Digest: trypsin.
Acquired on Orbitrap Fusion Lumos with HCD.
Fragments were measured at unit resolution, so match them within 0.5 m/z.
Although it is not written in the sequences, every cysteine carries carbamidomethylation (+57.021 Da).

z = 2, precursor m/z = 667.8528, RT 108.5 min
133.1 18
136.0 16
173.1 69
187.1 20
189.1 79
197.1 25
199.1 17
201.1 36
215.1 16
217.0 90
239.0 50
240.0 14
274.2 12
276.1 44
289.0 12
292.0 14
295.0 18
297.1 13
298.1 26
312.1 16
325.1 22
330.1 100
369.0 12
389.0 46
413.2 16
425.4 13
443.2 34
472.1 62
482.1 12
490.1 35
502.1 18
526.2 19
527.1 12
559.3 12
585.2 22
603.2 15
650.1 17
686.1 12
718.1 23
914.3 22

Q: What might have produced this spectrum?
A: SELICDLTITVA (almost certain)

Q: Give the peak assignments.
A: b(3) 330.1; b(2) 217.0; y(2) 189.1; b(4) 443.2; b(6) 718.1; b(5)-H2O 585.2; b(8)-H2O 914.3; b(2)-H2O 199.1; b(3)-H2O 312.1; b(5) 603.2

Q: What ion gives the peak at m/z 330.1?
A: m/z 330.1 is due to b(3), that is, the first 3 residues (SEL), charge 1+.